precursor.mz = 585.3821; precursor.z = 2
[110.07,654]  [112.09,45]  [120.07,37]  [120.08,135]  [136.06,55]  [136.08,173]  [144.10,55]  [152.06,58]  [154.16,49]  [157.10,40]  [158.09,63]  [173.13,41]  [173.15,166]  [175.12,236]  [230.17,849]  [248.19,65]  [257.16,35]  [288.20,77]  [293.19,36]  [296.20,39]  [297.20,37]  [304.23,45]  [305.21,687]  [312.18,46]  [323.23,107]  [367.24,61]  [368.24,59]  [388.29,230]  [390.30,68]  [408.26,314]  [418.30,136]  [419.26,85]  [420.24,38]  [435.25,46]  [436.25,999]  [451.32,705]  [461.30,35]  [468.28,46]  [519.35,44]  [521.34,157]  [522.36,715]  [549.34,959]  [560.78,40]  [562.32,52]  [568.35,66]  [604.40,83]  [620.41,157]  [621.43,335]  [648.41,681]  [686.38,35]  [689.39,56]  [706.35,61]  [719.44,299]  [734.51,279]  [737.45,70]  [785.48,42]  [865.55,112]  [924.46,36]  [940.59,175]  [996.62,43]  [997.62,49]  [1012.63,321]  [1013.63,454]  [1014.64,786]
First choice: QPLPLGIK(+304.21) [favoured]; else QPLPLGLK(+304.21) [outside chance]
Leucine and isoleucine cannot be told apart here.
Neutral mass: 1168.750 Da
Marked peaks for the first candidate: intact tag 305.21, a4 408.26, b4 436.25, y1 451.32, a5 521.34, b5 549.34, y3-NH3 604.40, y3 621.43, b7 719.44, y4 734.51

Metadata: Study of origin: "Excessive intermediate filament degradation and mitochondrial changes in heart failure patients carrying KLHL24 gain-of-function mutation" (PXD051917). In terms of species, the sample is from Homo sapiens. Peptides were generated by digestion with trypsin. How were the spectra acquired? On Orbitrap Exploris 480, using HCD.